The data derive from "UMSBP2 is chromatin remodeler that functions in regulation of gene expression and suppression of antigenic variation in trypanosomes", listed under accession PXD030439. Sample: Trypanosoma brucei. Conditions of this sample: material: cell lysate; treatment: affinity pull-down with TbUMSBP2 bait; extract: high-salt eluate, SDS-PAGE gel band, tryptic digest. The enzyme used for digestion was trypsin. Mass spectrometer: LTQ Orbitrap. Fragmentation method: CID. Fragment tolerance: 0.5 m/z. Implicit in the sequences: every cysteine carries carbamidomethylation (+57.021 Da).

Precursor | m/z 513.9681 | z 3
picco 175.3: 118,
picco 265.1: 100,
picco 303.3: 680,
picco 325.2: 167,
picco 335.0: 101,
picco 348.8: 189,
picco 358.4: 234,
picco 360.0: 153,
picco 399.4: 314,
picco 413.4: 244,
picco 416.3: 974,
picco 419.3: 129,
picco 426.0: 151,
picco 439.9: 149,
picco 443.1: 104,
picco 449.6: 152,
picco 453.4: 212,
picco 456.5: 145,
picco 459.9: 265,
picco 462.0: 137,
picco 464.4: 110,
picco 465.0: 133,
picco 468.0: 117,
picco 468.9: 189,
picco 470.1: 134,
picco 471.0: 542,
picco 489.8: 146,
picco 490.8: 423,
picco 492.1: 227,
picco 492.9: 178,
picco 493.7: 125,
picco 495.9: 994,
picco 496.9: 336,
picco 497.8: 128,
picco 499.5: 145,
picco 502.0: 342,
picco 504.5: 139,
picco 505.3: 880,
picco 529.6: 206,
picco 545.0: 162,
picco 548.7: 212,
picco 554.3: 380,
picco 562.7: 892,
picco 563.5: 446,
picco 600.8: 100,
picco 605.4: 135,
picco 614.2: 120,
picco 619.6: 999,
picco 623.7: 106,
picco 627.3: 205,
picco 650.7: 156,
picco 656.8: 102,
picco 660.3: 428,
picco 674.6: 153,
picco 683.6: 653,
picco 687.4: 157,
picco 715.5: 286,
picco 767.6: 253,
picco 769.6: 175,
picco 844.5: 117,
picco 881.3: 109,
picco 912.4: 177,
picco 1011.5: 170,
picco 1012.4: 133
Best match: VRN[+0.9840]VLLEDALLQR
Confidence: 90%
Could also be: none found
Theoretical neutral mass: 1538.8780 Da; Precursor mass error: +2.9 ppm; Explained intensity: 40%; Protein's organism: Trypanosoma brucei; Order taken from the database: V1-L6
Ion assignments:
| m/z | ion |
|---|---|
| 175.3 | y1 |
| 303.3 | y2 |
| 348.8 | b6++ |
| 358.4 | y6++ |
| 413.4 | b7++ |
| 416.3 | y3 |
| 453.4 | b4-NH3 |
| 471.0 | b8++ |
| 529.6 | y4 |
| 562.7 | b10++ |
| 619.6 | b11++ |
| 674.6 | b12-H2O++ |
| 683.6 | b12++ |
| 715.5 | y6 |
| 844.5 | y7 |
| 1011.5 | b9 |
| 1012.4 | b9 isotope |